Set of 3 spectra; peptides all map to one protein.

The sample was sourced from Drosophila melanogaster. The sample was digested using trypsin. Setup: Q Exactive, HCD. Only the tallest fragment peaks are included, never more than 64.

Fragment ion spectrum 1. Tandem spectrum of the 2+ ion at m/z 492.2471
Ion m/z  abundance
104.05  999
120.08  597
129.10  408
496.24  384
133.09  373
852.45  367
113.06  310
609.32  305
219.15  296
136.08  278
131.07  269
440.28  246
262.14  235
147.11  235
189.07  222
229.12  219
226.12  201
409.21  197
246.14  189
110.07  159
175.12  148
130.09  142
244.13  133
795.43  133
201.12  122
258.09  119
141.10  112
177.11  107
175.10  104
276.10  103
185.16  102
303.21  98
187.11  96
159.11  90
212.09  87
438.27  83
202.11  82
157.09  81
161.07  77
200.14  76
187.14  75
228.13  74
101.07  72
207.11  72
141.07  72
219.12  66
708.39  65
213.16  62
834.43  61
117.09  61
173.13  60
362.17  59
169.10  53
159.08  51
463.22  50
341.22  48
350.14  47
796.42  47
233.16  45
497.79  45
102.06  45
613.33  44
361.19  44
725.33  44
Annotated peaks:
* 147.11 = y1 +K
* 262.14 = y2 +D
* 409.21 = y3 +F
* 496.24 = y4 +S
* 609.32 = y5 +L
* 708.39 = y6 +V
* 795.43 = y7 +S
* 852.45 = y8 +G
* 189.07 = b2 +MG
* 276.10 = b3 +S
* 129.10 = y1-18
* 130.09 = y1-17
* 244.13 = y2-18
* 834.43 = y8-18
* 258.09 = b3-18
* 161.07 = a2
* 159.11 = internal SV-28
* 169.10 = internal SV-18
* 173.13 = internal LS-28
* 185.16 = internal VL-28
* 187.11 = internal SV
* 201.12 = internal LS
* 213.16 = internal VL
* 350.14 = internal SFD
* 463.22 = internal LSFD
* 104.05 = immonium M
* 120.08 = immonium F
First choice: MGSVLSFDK
How sure: very strong, 99%

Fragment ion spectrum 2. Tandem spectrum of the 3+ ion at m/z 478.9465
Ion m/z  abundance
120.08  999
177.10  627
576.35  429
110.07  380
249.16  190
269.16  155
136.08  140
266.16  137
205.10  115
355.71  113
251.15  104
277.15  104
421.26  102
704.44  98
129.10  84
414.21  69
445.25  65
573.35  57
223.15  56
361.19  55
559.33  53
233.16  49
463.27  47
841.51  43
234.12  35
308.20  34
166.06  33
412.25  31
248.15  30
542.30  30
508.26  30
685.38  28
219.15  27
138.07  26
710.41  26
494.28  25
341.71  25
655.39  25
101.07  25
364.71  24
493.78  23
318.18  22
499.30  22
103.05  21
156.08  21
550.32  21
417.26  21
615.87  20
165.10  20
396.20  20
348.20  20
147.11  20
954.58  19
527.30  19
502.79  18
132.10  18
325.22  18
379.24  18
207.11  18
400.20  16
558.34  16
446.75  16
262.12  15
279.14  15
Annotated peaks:
* 132.10 = y1 +I
* 269.16 = y2 +H
* 576.35 = y5 +PPL
* 704.44 = y6 +K
* 841.51 = y7 +H
* 421.26 = y7^2
* 954.58 = y8 +I
* 559.33 = y9^2 +Y
* 615.87 = y10^2 +I
* 205.10 = b2 +GF
* 318.18 = b3 +I
* 527.30 = b9^2
* 251.15 = y2-18
* 177.10 = a2
* 249.16 = internal IY-28
* 266.16 = internal HK
* 277.15 = internal IY
* 308.20 = internal PPL
* 348.20 = internal PLH
* 379.24 = internal IHK
* 414.21 = internal YIH
* 445.25 = internal PPLH
* 542.30 = internal YIHK
* 110.07 = immonium H
* 120.08 = immonium F
* 136.08 = immonium Y
First choice: GFIYIHKPPLHI
How sure: very strong, 99%

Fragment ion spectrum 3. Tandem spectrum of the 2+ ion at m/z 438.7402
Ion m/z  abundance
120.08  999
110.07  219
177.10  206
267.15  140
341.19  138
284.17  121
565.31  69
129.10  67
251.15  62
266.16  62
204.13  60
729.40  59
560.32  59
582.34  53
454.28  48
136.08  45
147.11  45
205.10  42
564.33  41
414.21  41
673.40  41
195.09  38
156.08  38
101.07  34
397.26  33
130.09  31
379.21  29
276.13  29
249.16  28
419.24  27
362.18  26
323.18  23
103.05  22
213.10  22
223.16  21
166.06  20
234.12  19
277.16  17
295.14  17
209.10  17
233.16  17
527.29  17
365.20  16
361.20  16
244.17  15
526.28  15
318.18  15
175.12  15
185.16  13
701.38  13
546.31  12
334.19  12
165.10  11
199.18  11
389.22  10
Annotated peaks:
* 147.11 = y1 +K
* 204.13 = y2 +G
* 341.19 = y3 +H
* 454.28 = y4 +L
* 582.34 = y5 +Q
* 729.40 = y6 +F
* 365.20 = y6^2
* 295.14 = b2 +FF
* 129.10 = y1-18
* 130.09 = y1-17
* 323.18 = y3-18
* 565.31 = y5-17
* 267.15 = a2
* 195.09 = internal HG
* 223.16 = internal LH-28
* 251.15 = internal LH
* 276.13 = internal FQ
* 379.21 = internal QLH
* 389.22 = internal FQL
* 526.28 = internal FQLH
* 101.07 = immonium Q
* 110.07 = immonium H
* 120.08 = immonium F
First choice: FFQLHGK
How sure: very strong, 99%

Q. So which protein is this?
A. FACT complex subunit Ssrp1 (Ssrp, Q05344).

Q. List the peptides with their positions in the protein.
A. MGSVLSFDK (115-123), FFQLHGK (222-228), GFIYIHKPPLHI (358-369).

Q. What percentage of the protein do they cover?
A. Sequence coverage is 4% (28 of 723 residues).